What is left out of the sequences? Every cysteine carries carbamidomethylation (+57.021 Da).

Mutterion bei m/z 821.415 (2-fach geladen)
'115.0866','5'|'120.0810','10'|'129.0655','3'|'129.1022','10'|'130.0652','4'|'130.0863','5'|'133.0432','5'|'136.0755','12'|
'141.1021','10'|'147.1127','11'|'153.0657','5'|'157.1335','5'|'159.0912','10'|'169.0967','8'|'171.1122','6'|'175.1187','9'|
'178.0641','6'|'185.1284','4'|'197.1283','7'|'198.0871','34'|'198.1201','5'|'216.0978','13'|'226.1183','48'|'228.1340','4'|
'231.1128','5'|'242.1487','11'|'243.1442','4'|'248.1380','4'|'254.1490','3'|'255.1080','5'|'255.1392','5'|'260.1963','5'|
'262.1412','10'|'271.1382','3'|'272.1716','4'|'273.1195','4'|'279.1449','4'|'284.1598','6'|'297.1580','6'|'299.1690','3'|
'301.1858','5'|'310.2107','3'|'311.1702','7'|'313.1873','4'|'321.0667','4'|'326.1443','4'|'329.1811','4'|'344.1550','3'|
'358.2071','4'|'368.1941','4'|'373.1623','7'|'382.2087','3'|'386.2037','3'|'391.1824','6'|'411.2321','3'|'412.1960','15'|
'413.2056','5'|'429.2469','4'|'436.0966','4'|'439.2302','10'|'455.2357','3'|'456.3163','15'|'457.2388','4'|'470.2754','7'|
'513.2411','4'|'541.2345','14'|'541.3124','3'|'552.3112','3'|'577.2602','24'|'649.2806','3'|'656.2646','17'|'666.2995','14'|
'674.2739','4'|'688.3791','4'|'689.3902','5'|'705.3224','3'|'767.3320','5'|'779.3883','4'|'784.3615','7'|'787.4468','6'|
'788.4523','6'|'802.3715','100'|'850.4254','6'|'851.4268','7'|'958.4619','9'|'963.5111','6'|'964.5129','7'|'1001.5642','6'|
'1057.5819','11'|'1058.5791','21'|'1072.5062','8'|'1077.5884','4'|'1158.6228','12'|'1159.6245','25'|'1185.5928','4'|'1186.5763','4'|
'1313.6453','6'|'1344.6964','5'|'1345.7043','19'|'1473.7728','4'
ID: GSALGALNGVPQWEDK - firm
PTMs: none
Matched intensity: 44%
Backbone bonds with an ion: 12 of 15
Identified fragments: 802.3715 -> y6, 198.0871 -> b3-H2O, 577.2602 -> y4, 656.2646 -> int. PQWED, 412.1960 -> int. PQW, 216.0978 -> b3, 242.1487 -> int. ALG, 147.1127 -> y1, 129.1022 -> y1-H2O, 439.2302 -> b6-H2O, 262.1412 -> y2, 159.0912 -> Imm-W, 958.4619 -> y8, 1072.5062 -> y9, 311.1702 -> b4-H2O, 784.3615 -> y6-H2O, 391.1824 -> y3, 1313.6453 -> y12, 130.0863 -> y1-NH3, 301.1858 -> a4, 1185.5928 -> y10, 429.2469 -> a6, 457.2388 -> b6, 368.1941 -> b5-H2O, 313.1873 -> int. ALGA, 358.2071 -> a5, 329.1811 -> b4, 271.1382 -> int. NGV, 552.3112 -> b7-H2O, 705.3224 -> y5, 386.2037 -> b5, 254.1490 -> int. GVP, 299.1690 -> int. ALN, 382.2087 -> int. GVPQ

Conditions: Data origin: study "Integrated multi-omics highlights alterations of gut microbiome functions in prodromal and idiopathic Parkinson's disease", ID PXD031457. Fecal proteins reduced (DTT), alkylated (iodoacetamide), SP3 bead clean-up, trypsin digestion, two peptide elution fractions; nanoLC on Acclaim PepMap C18 coupled via TriVersa NanoMate to Q Exactive HF, full MS 350-1550 m/z at 120,000 resolution, label-free. Sample details: organism: human gut metagenome; material: feces. The proteins underwent trypsin digestion. Mass spectrometer: Q Exactive HF.